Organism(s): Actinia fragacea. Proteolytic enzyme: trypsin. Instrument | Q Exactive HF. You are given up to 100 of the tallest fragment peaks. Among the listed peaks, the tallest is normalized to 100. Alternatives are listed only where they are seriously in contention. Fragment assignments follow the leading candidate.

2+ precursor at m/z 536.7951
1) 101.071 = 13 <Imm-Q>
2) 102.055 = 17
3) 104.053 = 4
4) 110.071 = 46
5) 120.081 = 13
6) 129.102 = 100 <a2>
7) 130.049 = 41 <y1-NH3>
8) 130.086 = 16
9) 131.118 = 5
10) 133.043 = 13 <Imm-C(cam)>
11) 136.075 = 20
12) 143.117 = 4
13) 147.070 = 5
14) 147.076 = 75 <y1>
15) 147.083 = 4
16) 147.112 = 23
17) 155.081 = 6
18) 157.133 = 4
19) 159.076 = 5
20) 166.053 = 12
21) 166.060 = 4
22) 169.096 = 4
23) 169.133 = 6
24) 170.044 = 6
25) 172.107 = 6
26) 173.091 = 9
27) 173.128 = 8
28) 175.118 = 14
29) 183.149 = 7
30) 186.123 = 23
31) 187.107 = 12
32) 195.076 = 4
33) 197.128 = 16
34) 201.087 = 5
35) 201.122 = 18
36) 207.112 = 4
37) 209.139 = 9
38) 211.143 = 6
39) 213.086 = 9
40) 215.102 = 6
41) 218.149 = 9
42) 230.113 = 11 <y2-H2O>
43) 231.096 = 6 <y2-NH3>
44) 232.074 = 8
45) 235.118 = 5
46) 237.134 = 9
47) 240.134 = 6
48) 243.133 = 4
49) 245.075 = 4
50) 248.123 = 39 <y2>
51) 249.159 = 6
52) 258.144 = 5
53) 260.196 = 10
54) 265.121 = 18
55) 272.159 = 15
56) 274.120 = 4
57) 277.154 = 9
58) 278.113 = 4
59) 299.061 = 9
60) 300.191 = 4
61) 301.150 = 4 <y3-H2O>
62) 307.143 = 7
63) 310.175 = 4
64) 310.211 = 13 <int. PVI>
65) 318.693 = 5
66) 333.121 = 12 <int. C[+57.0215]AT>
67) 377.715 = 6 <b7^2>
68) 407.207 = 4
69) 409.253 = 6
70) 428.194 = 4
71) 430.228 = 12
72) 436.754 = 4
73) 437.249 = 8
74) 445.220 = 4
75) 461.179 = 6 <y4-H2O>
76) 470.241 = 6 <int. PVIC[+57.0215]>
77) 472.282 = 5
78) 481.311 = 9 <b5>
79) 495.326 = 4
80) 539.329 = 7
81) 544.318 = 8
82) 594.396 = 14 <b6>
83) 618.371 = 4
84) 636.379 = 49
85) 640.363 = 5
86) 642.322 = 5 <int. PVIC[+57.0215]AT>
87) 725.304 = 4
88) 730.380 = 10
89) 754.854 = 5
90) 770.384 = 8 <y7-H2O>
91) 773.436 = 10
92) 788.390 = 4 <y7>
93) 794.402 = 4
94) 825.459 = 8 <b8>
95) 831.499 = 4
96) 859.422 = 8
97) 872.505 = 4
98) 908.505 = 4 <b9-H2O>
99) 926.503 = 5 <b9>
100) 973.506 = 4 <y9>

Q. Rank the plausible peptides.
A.
  VGKPVIC[+57.0215]ATQ (99%)

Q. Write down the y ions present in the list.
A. y1, y2, y7 and y9.